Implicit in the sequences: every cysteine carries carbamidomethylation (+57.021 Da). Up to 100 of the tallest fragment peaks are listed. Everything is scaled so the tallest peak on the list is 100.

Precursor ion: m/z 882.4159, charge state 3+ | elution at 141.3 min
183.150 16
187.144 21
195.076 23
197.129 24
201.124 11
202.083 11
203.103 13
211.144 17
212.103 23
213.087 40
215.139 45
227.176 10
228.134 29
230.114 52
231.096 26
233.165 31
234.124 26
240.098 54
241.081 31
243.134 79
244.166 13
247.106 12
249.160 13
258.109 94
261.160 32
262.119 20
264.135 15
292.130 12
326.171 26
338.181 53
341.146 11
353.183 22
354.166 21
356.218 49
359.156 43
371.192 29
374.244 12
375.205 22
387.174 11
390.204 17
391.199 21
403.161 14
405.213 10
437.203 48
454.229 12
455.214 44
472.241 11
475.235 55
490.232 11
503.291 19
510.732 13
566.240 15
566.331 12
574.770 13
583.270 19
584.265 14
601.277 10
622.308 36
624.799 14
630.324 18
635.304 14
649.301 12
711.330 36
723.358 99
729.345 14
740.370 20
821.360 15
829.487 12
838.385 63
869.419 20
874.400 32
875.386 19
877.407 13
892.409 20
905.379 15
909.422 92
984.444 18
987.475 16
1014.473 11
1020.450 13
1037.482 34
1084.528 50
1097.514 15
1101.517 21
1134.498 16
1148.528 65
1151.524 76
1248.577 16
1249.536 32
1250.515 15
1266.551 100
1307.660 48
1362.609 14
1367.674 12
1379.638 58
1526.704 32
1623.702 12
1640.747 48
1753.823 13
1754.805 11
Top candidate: QEITEQYLNFLDNQADTFHYR (prob. 99%)
Theoretical neutral mass: 2644.2194 Da
Explained intensity: 72%
Bond coverage: 18 of 20
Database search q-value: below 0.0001
Protein: DNA replication licensing factor MCM3 (mcm-3, Q9XVR7)
Species: Caenorhabditis elegans
Order not fixed by the main ion series: Q1-E2, Y20-R21
Ions assigned: 187.144 int. IT-28 | 197.129 int. IT-18 | 203.103 int. TE-28 | 213.087 int. TE-18 | 215.139 int. IT | 228.134 int. LN | 230.114 a2 | 231.096 int. TE | 233.165 int. FL-28 | 234.124 int. NF-28 | 240.098 b2-18 | 241.081 b2-17 | 243.134 int. EI | 258.109 b2 | 261.160 int. FL | 262.119 int. NF | 264.135 int. QY-28 | 292.130 int. QY | 338.181 y2 | 341.146 int. TEQ-18 | 353.183 b3-18 | 354.166 b3-17 | 359.156 int. TEQ | 371.192 b3 | 375.205 int. LNF | 391.199 int. YLN | 405.213 int. QYL | 454.229 b4-18 | 455.214 y7(2+) | 472.241 b4 | 475.235 y3 | 490.232 int. NFLD | 510.732 y8-17(2+) | 583.270 b5-18 | 601.277 b5 | 622.308 y4 | 711.330 b6-18 | 723.358 y5 | 729.345 b6 | 821.360 y6-17 | 838.385 y6 | 874.400 b7-18 | 875.386 b7-17 | 892.409 b7 | 909.422 y7 | 987.475 b8-18 | 1014.473 y16-17(2+) | 1020.450 y8-17 | 1037.482 y8 | 1101.517 b9-18 | 1134.498 y9-17 | 1151.524 y9 | 1248.577 b10-18 | 1249.536 y10-17 | 1266.551 y10 | 1362.609 y11-17 | 1379.638 y11 | 1526.704 y12 | 1623.702 y13-17 | 1640.747 y13 | 1753.823 y14

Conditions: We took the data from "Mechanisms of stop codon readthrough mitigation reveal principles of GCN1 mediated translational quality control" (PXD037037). The study covers Caenorhabditis elegans and Homo sapiens. Protease: trypsin. The measurements used Q Exactive HF as the mass spectrometer and HCD for fragmentation.